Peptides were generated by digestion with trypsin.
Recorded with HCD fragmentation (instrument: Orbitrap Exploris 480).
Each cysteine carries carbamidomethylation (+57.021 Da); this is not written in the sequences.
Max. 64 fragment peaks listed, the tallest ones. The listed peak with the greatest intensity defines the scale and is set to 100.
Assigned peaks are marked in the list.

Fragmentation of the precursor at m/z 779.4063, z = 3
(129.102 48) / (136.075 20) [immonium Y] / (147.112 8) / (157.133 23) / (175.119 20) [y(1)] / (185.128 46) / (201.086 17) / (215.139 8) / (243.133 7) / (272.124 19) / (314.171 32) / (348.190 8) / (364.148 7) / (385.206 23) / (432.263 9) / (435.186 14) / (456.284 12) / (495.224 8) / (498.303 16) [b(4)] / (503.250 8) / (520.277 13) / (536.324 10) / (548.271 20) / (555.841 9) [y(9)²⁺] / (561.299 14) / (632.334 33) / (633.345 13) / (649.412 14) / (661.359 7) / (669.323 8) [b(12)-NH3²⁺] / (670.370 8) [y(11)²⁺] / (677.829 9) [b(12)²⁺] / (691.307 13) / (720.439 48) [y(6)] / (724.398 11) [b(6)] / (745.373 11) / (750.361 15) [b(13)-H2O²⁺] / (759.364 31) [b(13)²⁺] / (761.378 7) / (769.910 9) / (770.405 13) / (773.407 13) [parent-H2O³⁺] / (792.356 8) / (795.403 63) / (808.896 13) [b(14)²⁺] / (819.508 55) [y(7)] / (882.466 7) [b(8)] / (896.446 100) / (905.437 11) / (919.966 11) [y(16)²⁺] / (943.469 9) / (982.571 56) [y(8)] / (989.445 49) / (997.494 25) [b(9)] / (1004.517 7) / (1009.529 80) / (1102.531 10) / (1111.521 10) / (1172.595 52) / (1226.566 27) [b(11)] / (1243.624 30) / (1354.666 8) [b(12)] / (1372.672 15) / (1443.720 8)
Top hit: ILRDPEASDNDKYVALTFLR 90%
Formula: C104H166N28O33 | Theoretical neutral mass: 2335.2172 Da | Precursor mass error: -8.6 ppm | Matched intensity: 31% | Bond coverage: 9 of 19 | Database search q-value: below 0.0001 | Order not fixed by the main ion series: I1-D4, P5-E6, A7-S8, N10-D11, A15-L19
Likely also present: IAEAYLTYAEASVR, charge 2, m/z 778.90; its peaks: b(2) 185.128, b(3) 314.171, b(4) 385.206, b(5) 548.271, y(5) 561.299, y(6) 632.334, b(6) 661.359, y(7) 795.403, y(8) 896.446, y(9) 1009.529, y(10) 1172.595, y(11) 1243.624, y(12) 1372.672